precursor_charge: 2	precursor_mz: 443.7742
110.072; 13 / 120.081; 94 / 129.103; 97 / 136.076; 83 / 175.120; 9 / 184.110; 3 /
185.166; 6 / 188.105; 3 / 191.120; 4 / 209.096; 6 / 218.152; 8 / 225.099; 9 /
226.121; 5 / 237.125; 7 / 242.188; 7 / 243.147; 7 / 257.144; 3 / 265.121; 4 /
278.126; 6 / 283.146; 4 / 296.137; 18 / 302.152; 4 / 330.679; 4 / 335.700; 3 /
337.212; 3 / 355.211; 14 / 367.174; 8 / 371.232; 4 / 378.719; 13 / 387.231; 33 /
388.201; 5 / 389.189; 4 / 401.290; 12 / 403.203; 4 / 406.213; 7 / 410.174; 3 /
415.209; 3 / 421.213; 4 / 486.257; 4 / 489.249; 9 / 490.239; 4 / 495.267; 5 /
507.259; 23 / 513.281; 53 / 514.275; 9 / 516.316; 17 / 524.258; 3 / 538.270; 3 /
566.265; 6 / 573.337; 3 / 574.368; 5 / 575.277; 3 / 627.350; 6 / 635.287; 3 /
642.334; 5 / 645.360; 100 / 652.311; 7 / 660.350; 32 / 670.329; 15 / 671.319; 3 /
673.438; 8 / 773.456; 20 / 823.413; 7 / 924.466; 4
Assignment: LKEDLIR, confident
Theoretical neutral mass: 885.5284 Da
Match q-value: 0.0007
Source protein: Cell division topological specificity factor (minE, A0A8S0WDP8)
Order not fixed by the main ion series: none
Assignments: {"y5": 645.36, "y6 2+": 387.23, "y6": 773.46, "y4": 516.32, "y6-NH3 2+": 378.72, "y3": 401.29, "y1": 175.12, "b2": 242.19, "y5-H2O": 627.35, "b3": 371.23, "b4": 486.26}
Probably co-isolated: NKYTYFASHAK, 3+, precursor 443.89. Ions: y2 218.15, b2 243.15, y3 355.21, b3 406.21, b4 507.26, y5 513.28, y6 660.35, y7 823.41, y8 924.47

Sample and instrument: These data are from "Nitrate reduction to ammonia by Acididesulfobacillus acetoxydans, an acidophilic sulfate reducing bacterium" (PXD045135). organism=Acididesulfobacillus acetoxydans. Conditions of this sample: strain: DSM 29876; material: cells; medium: anoxic basal medium with glycerol and yeast extract; time: mid-exponential phase; treatment: nitrate as electron acceptor (20 mM nitrate). The proteins were cleaved with trypsin. The measurements used Orbitrap Exploris 480 as the mass spectrometer and HCD for fragmentation.